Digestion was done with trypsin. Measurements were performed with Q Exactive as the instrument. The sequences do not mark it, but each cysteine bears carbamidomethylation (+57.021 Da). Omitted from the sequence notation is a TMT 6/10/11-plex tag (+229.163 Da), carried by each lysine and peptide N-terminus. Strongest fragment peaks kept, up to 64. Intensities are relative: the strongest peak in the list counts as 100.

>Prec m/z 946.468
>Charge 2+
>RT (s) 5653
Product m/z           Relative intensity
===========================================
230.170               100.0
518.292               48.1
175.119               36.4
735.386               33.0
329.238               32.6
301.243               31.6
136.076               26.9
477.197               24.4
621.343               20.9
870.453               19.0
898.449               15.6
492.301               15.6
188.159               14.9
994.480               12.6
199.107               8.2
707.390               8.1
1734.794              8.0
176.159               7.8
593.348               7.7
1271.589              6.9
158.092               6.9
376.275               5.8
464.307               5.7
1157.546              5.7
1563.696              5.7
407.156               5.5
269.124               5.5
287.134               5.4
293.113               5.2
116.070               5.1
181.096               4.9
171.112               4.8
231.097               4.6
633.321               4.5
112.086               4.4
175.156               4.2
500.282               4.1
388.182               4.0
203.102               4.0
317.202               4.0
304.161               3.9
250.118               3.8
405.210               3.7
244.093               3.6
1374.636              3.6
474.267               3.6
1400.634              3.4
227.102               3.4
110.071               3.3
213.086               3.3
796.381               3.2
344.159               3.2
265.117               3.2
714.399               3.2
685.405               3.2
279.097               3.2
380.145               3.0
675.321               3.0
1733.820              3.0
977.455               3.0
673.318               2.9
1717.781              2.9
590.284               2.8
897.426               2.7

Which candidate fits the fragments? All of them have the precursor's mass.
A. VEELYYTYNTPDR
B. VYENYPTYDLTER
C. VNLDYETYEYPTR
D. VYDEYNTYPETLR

Selected: B, VYENYPTYDLTER. Series b and y, matched ions: 3 for A, 18 for B, 3 for C and 7 for D.

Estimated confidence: firm
Peak annotations:
R-NH3 immonium	112.086
Y immonium	136.076
y1-NH3	158.092
internal-PT-CO	171.112
y1	175.119
internal-PT-H2O	181.096
internal-PT	199.107
internal-TE-CO	203.102
internal-TE-H2O	213.086
intact tag	230.170
internal-TE	231.097
internal-EN	244.093
internal-TY	265.117
internal-YD	279.097
y2-NH3	287.134
internal-YE	293.113
a1	301.243
y2	304.161
b1	329.238
internal-TYD	380.145
y3-NH3	388.182
y3	405.210
internal-YEN	407.156
a2	464.307
internal-PTYD	477.197
b2	492.301
y4-H2O	500.282
y4	518.292
internal-PTYDL	590.284
a3	593.348
b3	621.343
y5	633.321
a4	707.390
b4	735.386
y6	796.381
a5	870.453
y7	897.426
b5	898.449
y8-NH3	977.455
y8	994.480
y9	1157.546
y10	1271.589
b9	1374.636
y11	1400.634
y12	1563.696